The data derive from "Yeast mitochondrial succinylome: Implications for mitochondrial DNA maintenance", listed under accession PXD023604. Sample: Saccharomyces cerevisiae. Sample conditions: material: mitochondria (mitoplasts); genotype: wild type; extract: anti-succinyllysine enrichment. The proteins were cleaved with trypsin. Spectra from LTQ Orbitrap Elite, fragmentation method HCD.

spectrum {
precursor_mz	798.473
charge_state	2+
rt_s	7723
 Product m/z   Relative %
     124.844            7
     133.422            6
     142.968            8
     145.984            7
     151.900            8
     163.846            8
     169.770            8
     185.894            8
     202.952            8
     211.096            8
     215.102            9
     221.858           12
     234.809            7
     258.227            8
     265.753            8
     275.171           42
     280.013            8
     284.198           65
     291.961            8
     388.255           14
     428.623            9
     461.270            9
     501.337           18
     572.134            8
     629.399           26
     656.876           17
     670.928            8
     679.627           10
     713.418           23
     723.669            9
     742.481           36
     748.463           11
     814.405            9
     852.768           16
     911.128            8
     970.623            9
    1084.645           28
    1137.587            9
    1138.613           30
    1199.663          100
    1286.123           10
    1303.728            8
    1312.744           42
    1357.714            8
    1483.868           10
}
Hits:
1. GLLIDNK(+100.02)LQLLGAK (99%)
Elemental formula: C72H126N18O22
Calculated mass: 1594.9294 Da
Explained intensity: 53%
Cleavages seen: 8 of 13
From protein: External NADH-ubiquinone oxidoreductase 1, mitochondrial (NDE1, P40215)
Position in protein: 404-417
Species: Saccharomyces cerevisiae
Order not fixed by the main ion series: G1-L2, D5-K7, G12-K14
Peaks accounted for: y3 at 275.171 | b3 at 284.198 | y4 at 388.255 | y5 at 501.337 | y6 at 629.399 | y11++ at 656.876 | y12++ at 713.418 | y7 at 742.481 | y10 at 1199.663 | y11 at 1312.744